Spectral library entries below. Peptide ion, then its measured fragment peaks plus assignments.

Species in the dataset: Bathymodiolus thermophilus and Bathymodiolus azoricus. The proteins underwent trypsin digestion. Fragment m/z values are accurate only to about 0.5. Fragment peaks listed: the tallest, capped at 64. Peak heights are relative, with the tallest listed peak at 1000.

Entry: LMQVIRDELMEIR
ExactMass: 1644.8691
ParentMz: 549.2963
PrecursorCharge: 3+
mz: [169.14, 217.25, 245.23, 271.28, 274.91, 288.29, 289.40, 331.56, 338.40, 345.18, 373.44, 374.29, 417.44, 437.17, 438.23, 444.26, 451.26, 455.40, 456.92, 462.23, 468.20, 472.27, 484.26, 485.46, 493.57, 510.42, 511.63, 512.74, 514.61, 515.35, 518.33, 527.65, 530.31, 531.30, 532.28, 535.96, 540.00, 540.79, 564.68, 585.50, 586.42, 588.04, 614.42, 637.48, 649.83, 660.46, 661.46, 662.14, 679.81, 681.49, 693.14, 701.62, 702.45, 752.54, 767.19, 767.98, 772.17, 797.60, 821.52, 854.73, 855.61, 985.63, 986.52, 1098.82]
intensity: [28, 78, 46, 13, 15, 82, 20, 26, 30, 13, 31, 17, 44, 15, 14, 14, 15, 14, 14, 84, 78, 35, 26, 21, 54, 13, 23, 24, 32, 16, 16, 19, 18, 132, 42, 72, 41, 61, 16, 16, 18, 193, 15, 168, 22, 16, 52, 20, 42, 22, 68, 1000, 145, 42, 70, 44, 13, 14, 16, 22, 15, 21, 22, 28]
ion: [null, "a2", "b2", null, null, "y2", null, null, null, null, null, null, "y3", null, null, null, null, null, null, "y11-18^3", null, "b4", null, null, "b8^2", null, null, null, null, null, null, null, null, "y4-17 or y8^2", null, null, null, null, null, null, null, "y9^2", null, "y10^2", null, null, "y5", null, null, null, null, "y11^2", null, null, "y12^2", null, null, null, null, null, null, "b8", null, "b9"]
ID confidence: secure

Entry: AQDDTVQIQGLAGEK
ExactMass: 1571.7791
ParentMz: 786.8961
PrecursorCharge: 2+
mz: [314.15, 333.31, 404.28, 413.29, 430.31, 496.18, 517.27, 574.31, 575.54, 582.35, 584.35, 612.29, 630.36, 656.28, 685.42, 686.62, 687.42, 694.53, 702.40, 703.41, 706.16, 713.29, 719.41, 723.40, 729.74, 739.96, 751.58, 754.21, 755.30, 756.46, 758.07, 758.95, 768.67, 769.68, 775.72, 777.52, 778.39, 791.83, 815.54, 816.49, 817.61, 818.56, 837.45, 871.46, 872.29, 916.59, 926.45, 927.66, 943.48, 944.45, 982.50, 999.59, 1015.52, 1017.61, 1042.64, 1043.56, 1086.70, 1143.67, 1169.57, 1240.72, 1258.78, 1259.97, 1373.59, 1374.70]
intensity: [113, 80, 208, 144, 134, 89, 156, 656, 97, 82, 80, 91, 409, 84, 125, 95, 337, 142, 475, 138, 86, 78, 82, 115, 99, 107, 91, 84, 183, 84, 111, 148, 200, 599, 117, 228, 226, 82, 432, 249, 218, 78, 89, 247, 117, 150, 169, 97, 1000, 543, 171, 263, 175, 86, 156, 140, 80, 228, 82, 132, 84, 89, 368, 165]
ion: [null, "y3", "y4", null, "b4", null, "y5", "y6", null, null, null, "b6-18", "b6", null, "y7-17", null, "y13^2", null, "y7", "y7 iso1", null, null, null, null, null, null, "y14^2", null, null, null, null, null, null, null, null, null, null, null, "y8", "y8 iso1", null, null, null, "b8", "b8 iso1", null, null, null, "y9", "y9 iso1", "b9-17", "b9", null, null, "y10", null, null, "y11", "b11", "b12 or y12-18", "y12", null, "y13", "y13 iso1"]
ID confidence: secure

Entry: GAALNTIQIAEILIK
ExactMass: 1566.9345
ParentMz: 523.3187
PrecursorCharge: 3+
mz: [207.24, 286.19, 298.55, 299.31, 307.51, 312.47, 321.27, 356.73, 363.23, 374.38, 377.03, 385.28, 401.68, 413.35, 414.40, 415.64, 416.49, 433.05, 441.93, 455.42, 456.83, 464.57, 470.75, 473.34, 477.36, 481.17, 486.45, 496.10, 505.41, 506.34, 507.27, 510.15, 511.23, 512.09, 513.76, 531.30, 571.50, 598.74, 604.33, 615.44, 623.46, 624.44, 625.31, 628.66, 630.45, 641.46, 655.25, 659.52, 668.41, 685.03, 686.47, 687.52, 702.77, 711.33, 712.43, 720.68, 743.44, 769.48, 799.60, 800.76, 827.45, 927.65, 928.60, 940.44]
intensity: [52, 76, 74, 52, 87, 53, 139, 63, 64, 59, 87, 149, 66, 61, 60, 64, 143, 82, 76, 168, 130, 363, 212, 76, 103, 52, 96, 63, 141, 109, 51, 104, 185, 142, 76, 422, 66, 96, 117, 128, 51, 145, 331, 119, 1000, 57, 79, 52, 91, 65, 342, 57, 176, 123, 155, 236, 114, 81, 261, 71, 394, 348, 109, 226]
ion: [null, null, null, null, null, null, "b7^2", null, null, null, null, "b8^2", null, null, null, null, null, "b9-18^2", "b9^2", null, null, "y8^2", null, null, "b10^2", null, "y4", null, null, null, null, null, "b6-17", null, null, null, "y10^2", "b12^2", null, "y5", "b7-18", null, null, "y11^2", null, "b7", null, null, "y6-18", "y12^2", "y6", "y6 iso1", null, null, null, "y13^2", null, "b8", "y7", "y7 iso1", null, "y8", "y8 iso1", null]
ID confidence: secure

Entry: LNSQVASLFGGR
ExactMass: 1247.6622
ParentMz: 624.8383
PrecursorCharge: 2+
mz: [289.26, 305.33, 315.38, 355.21, 429.36, 436.36, 437.36, 438.32, 440.31, 441.36, 443.33, 468.41, 469.37, 502.56, 503.34, 511.62, 522.33, 524.58, 525.38, 542.32, 543.46, 549.35, 560.11, 567.39, 592.40, 596.36, 597.45, 598.53, 600.66, 606.58, 607.53, 612.56, 613.49, 615.77, 616.41, 636.45, 637.42, 638.53, 663.44, 664.47, 683.39, 707.43, 708.35, 722.28, 750.64, 757.52, 762.61, 763.50, 794.54, 795.54, 801.60, 806.55, 807.64, 813.54, 824.65, 847.56, 848.58, 876.59, 933.60, 934.68, 943.71, 960.69, 1021.52, 1022.61]
intensity: [209, 96, 82, 109, 77, 395, 92, 72, 127, 89, 78, 224, 76, 201, 80, 107, 109, 100, 150, 182, 99, 293, 109, 85, 120, 120, 88, 76, 82, 176, 470, 109, 85, 950, 1000, 409, 257, 158, 178, 126, 82, 822, 336, 116, 72, 84, 373, 103, 97, 81, 132, 316, 161, 150, 85, 81, 91, 77, 92, 116, 86, 95, 318, 222]
ion: ["y3", null, "b3", null, null, "y4", "y4 iso1", null, null, null, "b4", null, null, null, null, null, null, null, "b5-17", "b5", null, "y5", null, null, null, "b6-17", null, null, null, null, null, null, null, "parent-18^2", null, "y6", null, null, null, null, "b7-17", "y7", "y7 iso1", null, null, null, null, null, null, null, null, "y8", "y8 iso1", "b8", null, null, null, null, null, "y9", null, "b9", "y10", "y10 iso1"]
ID confidence: secure